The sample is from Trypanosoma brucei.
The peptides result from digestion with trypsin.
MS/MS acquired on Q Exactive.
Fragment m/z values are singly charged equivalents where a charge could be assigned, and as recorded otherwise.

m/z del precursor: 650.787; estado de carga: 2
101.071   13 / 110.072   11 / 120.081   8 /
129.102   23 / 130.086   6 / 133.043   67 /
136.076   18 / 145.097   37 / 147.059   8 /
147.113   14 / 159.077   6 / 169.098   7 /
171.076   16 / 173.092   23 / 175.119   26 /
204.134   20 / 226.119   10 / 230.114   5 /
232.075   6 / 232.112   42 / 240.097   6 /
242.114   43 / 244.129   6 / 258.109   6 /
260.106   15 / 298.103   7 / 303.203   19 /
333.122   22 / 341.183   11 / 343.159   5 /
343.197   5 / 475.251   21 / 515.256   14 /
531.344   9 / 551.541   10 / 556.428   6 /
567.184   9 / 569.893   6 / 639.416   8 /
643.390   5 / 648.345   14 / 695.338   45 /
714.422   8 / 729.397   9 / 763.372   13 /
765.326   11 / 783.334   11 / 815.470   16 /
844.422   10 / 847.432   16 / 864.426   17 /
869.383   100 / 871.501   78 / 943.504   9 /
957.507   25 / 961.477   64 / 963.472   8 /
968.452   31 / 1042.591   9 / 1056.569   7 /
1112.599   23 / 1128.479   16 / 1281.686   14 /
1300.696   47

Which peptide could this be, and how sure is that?
- TAC(+57.02)VC(+71.04)GYGDVGK (0.90)

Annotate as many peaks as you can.
y1+	147.11
y2+	204.13
y3+	303.20
y5+	475.25
y7+	695.34
y8+	869.38
y9+	968.45
y10+	1128.48
b2+	173.09
b3+	333.12
y1-H2O+	129.10
y1-NH3+	130.09
a2+	145.10
imm C(cam)	133.04
imm Y	136.08